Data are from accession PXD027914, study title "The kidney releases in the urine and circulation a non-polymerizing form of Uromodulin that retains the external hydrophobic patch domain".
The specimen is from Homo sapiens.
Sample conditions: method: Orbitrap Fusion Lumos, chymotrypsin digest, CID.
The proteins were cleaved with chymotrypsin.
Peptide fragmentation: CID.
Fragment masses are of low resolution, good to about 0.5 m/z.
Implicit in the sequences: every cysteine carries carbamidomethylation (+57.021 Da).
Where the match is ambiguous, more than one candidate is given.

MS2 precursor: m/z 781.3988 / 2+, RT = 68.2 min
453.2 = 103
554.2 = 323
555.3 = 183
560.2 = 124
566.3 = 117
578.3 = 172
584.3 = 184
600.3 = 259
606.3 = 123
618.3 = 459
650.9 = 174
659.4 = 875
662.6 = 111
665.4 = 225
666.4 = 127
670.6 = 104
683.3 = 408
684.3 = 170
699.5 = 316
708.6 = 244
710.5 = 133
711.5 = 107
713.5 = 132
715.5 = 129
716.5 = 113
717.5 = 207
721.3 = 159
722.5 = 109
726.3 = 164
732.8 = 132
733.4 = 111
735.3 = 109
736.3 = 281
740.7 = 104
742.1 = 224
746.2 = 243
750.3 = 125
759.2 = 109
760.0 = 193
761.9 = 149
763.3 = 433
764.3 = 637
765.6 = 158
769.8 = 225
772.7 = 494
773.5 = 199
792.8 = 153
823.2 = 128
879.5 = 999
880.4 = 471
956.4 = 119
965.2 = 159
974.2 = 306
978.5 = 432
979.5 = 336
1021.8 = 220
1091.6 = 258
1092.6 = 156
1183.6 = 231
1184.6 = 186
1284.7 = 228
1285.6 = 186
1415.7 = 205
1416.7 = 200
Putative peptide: AGGDGLLVGSEKVTMQ [99%]
PTMs: none
Theoretical neutral mass: 1560.7818 Da
Intensity explained: 41%
Backbone bonds with an ion: 9 of 15
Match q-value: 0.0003
Observed mass: 1560.783 Da
Termini: one end was not made by the enzyme
Residues the ladder does not order: G2-L6, G9-S10, K12-V13
Peak assignments: 453.2: b6-H2O, 566.3: b7-H2O, 584.3: b7, 606.3: y5, 665.4: b8-H2O, 666.4: b8-H2O 13C, 683.3: b8, 684.3: b8 13C, 735.3: y6, 746.2: y15++, 772.7: p-H2O++, 879.5: y8, 880.4: y8 13C, 956.4: b11, 978.5: y9, 979.5: y9 13C, 1091.6: y10, 1092.6: y10 13C, 1183.6: b13, 1184.6: b13 13C, 1284.7: b14, 1285.6: b14 13C, 1415.7: b15